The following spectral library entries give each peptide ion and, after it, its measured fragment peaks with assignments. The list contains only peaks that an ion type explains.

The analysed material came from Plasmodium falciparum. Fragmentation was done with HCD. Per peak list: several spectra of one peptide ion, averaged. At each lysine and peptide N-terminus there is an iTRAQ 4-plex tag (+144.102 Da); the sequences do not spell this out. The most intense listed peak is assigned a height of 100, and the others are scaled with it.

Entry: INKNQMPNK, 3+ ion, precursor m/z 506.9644
<pre>
#1 {145.109, 17%} [intact tag]
#2 {291.215, 29%} [y1]
#3 {322.720, 3%} [b3²⁺]
#4 {379.741, 14%} [b4²⁺]
#5 {388.231, 9%} [y2-NH3]
#6 {405.258, 16%} [y2]
#7 {435.257, 5%} [b5-NH3²⁺]
#8 {443.771, 92%} [b5²⁺]
#9 {484.298, 3%} [y3-H2O]
#10 {485.284, 4%} [y3-NH3]
#11 {500.960, 3%} [prec-H2O³⁺]
#12 {501.289, 30%} [prec-NH3³⁺]
#13 {502.311, 100%} [y3]
#14 {509.291, 27%} [b6²⁺]
#15 {622.837, 7%} [y8-NH3²⁺]
#16 {629.347, 4%} [internal NKNQ]
#17 {631.350, 20%} [y8²⁺]
#18 {633.351, 9%} [y4]
#19 {758.477, 5%} [b4]
#20 {875.450, 5%} [y6]
#21 {886.535, 5%} [b5]
</pre>
Posterior probability: 99%

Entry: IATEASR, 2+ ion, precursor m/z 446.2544
<pre>
#1 {145.107, 26%} [intact tag]
#2 {155.082, 2%} [internal AT-H2O]
#3 {158.093, 14%} [y1-NH3]
#4 {173.092, 3%} [internal AT]
#5 {175.119, 32%} [y1]
#6 {230.199, 7%} [a1]
#7 {231.098, 5%} [internal TE]
#8 {245.125, 13%} [y2-NH3]
#9 {258.194, 8%} [b1]
#10 {262.152, 4%} [y2]
#11 {284.125, 5%} [internal ATE-H2O]
#12 {302.135, 7%} [internal ATE]
#13 {315.178, 2%} [y3-H2O]
#14 {316.162, 9%} [y3-NH3]
#15 {329.232, 4%} [b2]
#16 {333.189, 26%} [y3]
#17 {373.172, 5%} [internal ATEA]
#18 {412.269, 5%} [b3-H2O]
#19 {430.280, 4%} [b3]
#20 {437.250, 7%} [prec-H2O²⁺]
#21 {462.231, 7%} [y4]
#22 {531.327, 2%} [a4]
#23 {541.312, 4%} [b4-H2O]
#24 {546.251, 2%} [y5-NH3]
#25 {559.322, 13%} [b4]
#26 {563.279, 20%} [y5]
#27 {616.305, 7%} [y6-H2O]
#28 {617.300, 3%} [y6-H2O isotope]
#29 {630.360, 8%} [b5]
#30 {634.317, 100%} [y6]
#31 {699.381, 2%} [b6-H2O]
#32 {717.390, 3%} [b6]
</pre>
Posterior probability: 99%

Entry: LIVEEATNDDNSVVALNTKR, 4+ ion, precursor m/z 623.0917
<pre>
#1 {145.108, 35%} [intact tag]
#2 {159.113, 12%} [internal SV-CO]
#3 {173.092, 8%} [internal AT]
#4 {175.119, 39%} [y1]
#5 {184.071, 9%} [internal NS-H2O]
#6 {187.107, 11%} [internal SV]
#7 {202.082, 16%} [internal NS]
#8 {216.098, 11%} [internal TN]
#9 {230.077, 25%} [internal ND]
#10 {230.197, 14%} [a1]
#11 {241.081, 9%} [internal EE-H2O]
#12 {258.193, 63%} [b1]
#13 {259.092, 8%} [internal EE]
#14 {283.139, 8%} [internal NSV-H2O]
#15 {299.098, 12%} [internal DNS-H2O]
#16 {301.150, 10%} [internal NSV]
#17 {317.108, 8%} [internal DNS]
#18 {343.282, 11%} [a2]
#19 {345.103, 11%} [internal NDD]
#20 {371.277, 100%} [b2]
#21 {388.246, 12%} [y5²⁺]
#22 {423.767, 43%} [y6²⁺]
#23 {432.136, 8%} [internal DDNS]
#24 {442.351, 17%} [a3]
#25 {447.316, 7%} [y2]
#26 {470.346, 88%} [b3]
#27 {473.301, 72%} [y7²⁺]
#28 {522.836, 34%} [y8²⁺]
#29 {548.362, 10%} [y3]
#30 {566.352, 31%} [y9²⁺]
#31 {599.388, 87%} [b4]
#32 {614.860, 11%} [y10-NH3²⁺]
#33 {645.380, 12%} [y4-NH3]
#34 {662.407, 31%} [y4]
#35 {680.887, 20%} [y11²⁺]
#36 {738.400, 14%} [y12²⁺]
#37 {775.490, 33%} [y5]
#38 {786.909, 9%} [y13-NH3²⁺]
#39 {795.421, 10%} [y13²⁺]
#40 {799.468, 19%} [b6]
#41 {829.502, 13%} [y6-NH3]
#42 {846.528, 74%} [y6]
#43 {928.571, 9%} [y7-NH3]
#44 {945.595, 60%} [y7]
#45 {1044.663, 12%} [y8]
</pre>
Posterior probability: 99%

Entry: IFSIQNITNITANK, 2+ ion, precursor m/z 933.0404
<pre>
#1 {145.109, 55%} [intact tag]
#2 {173.128, 7%} [internal SI-CO]
#3 {183.113, 9%} [internal SI-H2O]
#4 {200.139, 9%} [internal NI-CO]
#5 {201.123, 11%} [internal SI]
#6 {228.135, 12%} [internal NI]
#7 {230.199, 18%} [a1]
#8 {242.150, 5%} [internal IQ]
#9 {258.193, 25%} [b1]
#10 {291.215, 100%} [y1]
#11 {388.233, 18%} [y2-NH3]
#12 {405.259, 71%} [b2]
#13 {464.299, 10%} [a3]
#14 {474.284, 89%} [b3-H2O]
#15 {476.296, 50%} [y3]
#16 {492.295, 42%} [b3]
#17 {577.343, 73%} [y4]
#18 {587.370, 66%} [b4-H2O]
#19 {605.380, 13%} [b4]
#20 {690.429, 16%} [y5]
#21 {733.438, 29%} [b5]
#22 {804.471, 21%} [y6]
#23 {847.482, 31%} [b6]
#24 {887.508, 6%} [y7-H2O]
#25 {905.521, 47%} [y7]
#26 {960.564, 15%} [b7]
#27 {1018.607, 12%} [y8]
#28 {1132.649, 11%} [y9]
</pre>
Posterior probability: 99%

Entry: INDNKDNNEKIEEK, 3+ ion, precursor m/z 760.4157
<pre>
#1 {145.107, 17%} [intact tag]
#2 {258.195, 9%} [b1]
#3 {291.214, 25%} [y1]
#4 {420.255, 12%} [y2]
#5 {467.796, 12%} [y5²⁺]
#6 {487.261, 40%} [b3]
#7 {494.764, 14%} [b6²⁺]
#8 {549.297, 10%} [y3]
#9 {598.334, 10%} [y11³⁺]
#10 {630.328, 18%} [internal NNEK]
#11 {662.384, 7%} [y4]
#12 {703.872, 8%} [y9²⁺]
#13 {754.420, 38%} [prec-H2O³⁺]
#14 {754.747, 100%} [prec-NH3³⁺]
#15 {809.431, 10%} [b10²⁺]
#16 {809.921, 9%} [b10²⁺ isotope]
#17 {865.981, 10%} [b11²⁺]
#18 {896.991, 42%} [y11²⁺]
#19 {930.490, 18%} [b12²⁺]
#20 {934.587, 6%} [y5]
#21 {988.526, 28%} [b6]
#22 {995.016, 14%} [b13²⁺]
#23 {995.512, 23%} [b13²⁺ isotope]
#24 {1002.514, 8%} [y13-H2O²⁺]
#25 {1011.526, 43%} [y13²⁺]
</pre>
Posterior probability: 99%

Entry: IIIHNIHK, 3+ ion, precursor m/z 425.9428
<pre>
#1 {110.071, 65%} [imm. H]
#2 {145.109, 29%} [intact tag]
#3 {199.181, 4%} [internal II-CO]
#4 {214.641, 13%} [y2²⁺]
#5 {223.156, 7%} [internal IH-CO]
#6 {227.175, 3%} [internal II]
#7 {230.199, 9%} [a1]
#8 {251.151, 10%} [internal IH]
#9 {252.109, 8%} [internal HN]
#10 {258.194, 17%} [b1]
#11 {271.181, 3%} [y3²⁺]
#12 {273.205, 3%} [y1-H2O]
#13 {274.189, 4%} [y1-NH3]
#14 {291.215, 100%} [y1]
#15 {311.214, 21%} [b4²⁺]
#16 {328.204, 3%} [y4²⁺]
#17 {365.194, 5%} [internal IHN]
#18 {368.236, 28%} [b5²⁺]
#19 {371.278, 45%} [b2]
#20 {388.222, 4%} [y5-NH3²⁺]
#21 {396.734, 7%} [y5²⁺]
#22 {410.264, 16%} [y2-H2O]
#23 {420.266, 9%} [prec-NH3³⁺]
#24 {428.274, 77%} [y2]
#25 {453.276, 3%} [y6²⁺]
#26 {456.367, 14%} [a3]
#27 {478.279, 3%} [internal IIHN]
#28 {484.362, 49%} [b3]
#29 {509.818, 4%} [y7²⁺]
#30 {541.359, 17%} [y3]
#31 {593.427, 7%} [a4]
#32 {621.422, 10%} [b4]
#33 {638.375, 5%} [y4-NH3]
#34 {655.402, 13%} [y4]
#35 {735.464, 6%} [b5]
#36 {792.461, 3%} [y5]
#37 {848.549, 3%} [b6]
</pre>
Posterior probability: 99%